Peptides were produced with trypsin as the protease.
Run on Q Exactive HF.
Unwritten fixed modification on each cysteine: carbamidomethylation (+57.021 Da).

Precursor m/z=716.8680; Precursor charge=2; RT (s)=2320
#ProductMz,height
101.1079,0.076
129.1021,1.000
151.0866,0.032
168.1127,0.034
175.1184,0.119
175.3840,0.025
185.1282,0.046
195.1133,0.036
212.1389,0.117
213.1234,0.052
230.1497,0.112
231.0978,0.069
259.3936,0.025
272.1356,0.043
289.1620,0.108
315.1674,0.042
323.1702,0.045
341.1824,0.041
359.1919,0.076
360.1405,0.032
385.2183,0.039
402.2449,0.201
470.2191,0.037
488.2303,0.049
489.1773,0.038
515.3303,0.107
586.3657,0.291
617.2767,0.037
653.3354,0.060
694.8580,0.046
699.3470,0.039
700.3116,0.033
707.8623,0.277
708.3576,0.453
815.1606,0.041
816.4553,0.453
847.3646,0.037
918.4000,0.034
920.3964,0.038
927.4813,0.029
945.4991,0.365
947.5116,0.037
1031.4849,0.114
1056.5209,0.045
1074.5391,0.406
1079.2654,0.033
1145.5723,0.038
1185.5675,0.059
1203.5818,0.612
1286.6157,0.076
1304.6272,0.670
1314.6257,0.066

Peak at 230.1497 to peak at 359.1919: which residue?
Gap 129.0422: glutamate (E), residue mass 129.0426.

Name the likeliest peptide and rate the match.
{"KTEEETEAIINR": 0.99}

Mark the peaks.
1304.6272: y11 | 1203.5818: y10 | 816.4553: y7 | 708.3576: parent-NH3 2+ | 1074.5391: y9 | 945.4991: y8 | 586.3657: y5 | 707.8623: parent-H2O 2+ | 402.2449: y3 | 175.1184: y1 | 212.1389: b2-H2O | 1031.4849: b9 | 230.1497: b2 | 289.1620: y2 | 515.3303: y4 | 101.1079: a1 | 359.1919: b3 | 1286.6157: y11-H2O | 231.0978: TE internal | 1185.5675: y10-H2O | 213.1234: b2-NH3 | 488.2303: b4 | 185.1282: AI internal | 1056.5209: y9-H2O | 272.1356: y2-NH3 | 341.1824: b3-H2O | 385.2183: y3-NH3 | 617.2767: b5 | 470.2191: b4-H2O | 847.3646: b7 | 918.4000: b8 | 700.3116: b6-H2O | 360.1405: TEE internal | 927.4813: y8-H2O

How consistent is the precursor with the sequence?
With a calculated m/z of 716.8675, the error comes to +0.6 ppm.

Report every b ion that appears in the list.
b2, b3, b4, b5, b7, b8 and b9.